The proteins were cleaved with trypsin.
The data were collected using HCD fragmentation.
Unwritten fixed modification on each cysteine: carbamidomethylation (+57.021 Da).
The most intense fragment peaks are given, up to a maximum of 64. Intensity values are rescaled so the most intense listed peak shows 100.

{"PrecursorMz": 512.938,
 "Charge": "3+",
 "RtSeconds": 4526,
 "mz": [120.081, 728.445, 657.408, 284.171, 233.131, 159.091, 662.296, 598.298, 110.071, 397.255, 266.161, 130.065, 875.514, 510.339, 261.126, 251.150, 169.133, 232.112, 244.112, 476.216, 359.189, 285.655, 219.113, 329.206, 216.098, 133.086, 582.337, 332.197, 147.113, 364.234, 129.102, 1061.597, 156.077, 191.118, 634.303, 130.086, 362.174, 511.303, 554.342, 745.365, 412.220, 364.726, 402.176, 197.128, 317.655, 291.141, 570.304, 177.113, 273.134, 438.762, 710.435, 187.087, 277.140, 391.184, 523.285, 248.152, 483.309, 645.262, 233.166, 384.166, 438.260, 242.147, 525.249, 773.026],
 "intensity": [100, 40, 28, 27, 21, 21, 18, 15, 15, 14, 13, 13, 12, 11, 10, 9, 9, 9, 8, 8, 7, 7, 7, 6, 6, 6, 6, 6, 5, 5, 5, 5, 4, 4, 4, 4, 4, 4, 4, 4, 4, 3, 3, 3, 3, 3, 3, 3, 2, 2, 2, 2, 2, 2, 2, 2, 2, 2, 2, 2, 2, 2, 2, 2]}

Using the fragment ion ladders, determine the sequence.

The precursor m/z of 512.938 at charge 3+ translates to a neutral mass of 1535.792 Da.

y ladder, read from the C-terminal end, beginning with water plus a proton (19.018):
y1 147.113: +128.095 = K
y2 284.171: +137.058 = H
y3 397.255: +113.084 = L/I
y4 510.339: +113.084 = L/I
y5 657.408: +147.069 = F
y6 728.445: +71.037 = A
y7 875.514: +147.069 = F
y8 1061.597: +186.083 = W
What is left from the last y ion to MH+: 475.20 = residues not identified by this step

b ions: N-terminus first, starting mass one proton (1.007):
b2 261.126: +260.119 = perhaps L/I + M(+15.99), or P + Y (order unknown)
b3 362.174: +101.048 = T
b4 476.216: +114.042 = N
b5 662.296: +186.080 = W

From these steps alone: [260.119 Da]TNWFAFLLHK. I and L are not distinguished.

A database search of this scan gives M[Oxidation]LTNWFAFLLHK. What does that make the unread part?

M[Oxidation]L weighs 260.119, for the gap of 260.119.
The peptide's calculated mass is 1535.796 Da.

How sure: 0.99
Fragment assignments:
147.113  y1
284.171  y2
397.255  y3
510.339  y4
657.408  y5
329.206  y5²⁺
728.445  y6
364.726  y6²⁺
875.514  y7
438.260  y7²⁺
1061.597  y8
261.126  b2
362.174  b3
476.216  b4
662.296  b5
129.102  y1-H2O
130.086  y1-NH3
266.161  y2-H2O
197.128  b2-CH4SO
412.220  b4-CH4SO
598.298  b5-CH4SO
745.365  b6-CH4SO
233.131  a2
634.303  a5
191.118  internal FA-CO
216.098  internal TN
219.113  internal FA
251.150  internal LH
332.197  internal AFL
364.234  internal LLH
384.166  internal TNW-H2O
402.176  internal TNW
511.303  internal FLLH
110.071  imm H
120.081  imm F
159.091  imm W